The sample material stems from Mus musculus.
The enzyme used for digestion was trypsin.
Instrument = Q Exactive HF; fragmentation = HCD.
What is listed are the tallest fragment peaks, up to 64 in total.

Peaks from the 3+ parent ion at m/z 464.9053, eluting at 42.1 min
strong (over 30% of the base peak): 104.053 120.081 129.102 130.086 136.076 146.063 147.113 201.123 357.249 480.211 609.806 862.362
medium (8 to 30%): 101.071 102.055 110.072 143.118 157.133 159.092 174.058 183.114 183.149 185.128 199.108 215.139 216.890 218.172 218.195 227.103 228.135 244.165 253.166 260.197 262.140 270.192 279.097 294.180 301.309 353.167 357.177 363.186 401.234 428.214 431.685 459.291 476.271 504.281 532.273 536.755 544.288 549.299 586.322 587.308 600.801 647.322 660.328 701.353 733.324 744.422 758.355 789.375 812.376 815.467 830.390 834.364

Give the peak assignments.
immonium Q at 101.071; immonium E at 102.055; immonium M at 104.053; y1-H2O at 129.102; y1-NH3 at 130.086; y1 at 147.113; b2-NH3 at 253.166; y2 at 262.140; b2 at 270.192; y3 at 363.186; b3 at 401.234; y4 at 476.271; a4 at 504.281; b4 at 532.273; y5-H2O at 586.322; y5-NH3 at 587.308; b5 at 660.328; b6 at 789.375

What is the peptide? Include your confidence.
LRMMQEQITDK (confidence 0.99)

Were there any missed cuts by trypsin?
1 missed, following R2.

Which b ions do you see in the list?
b2, b3, b4, b5 and b6.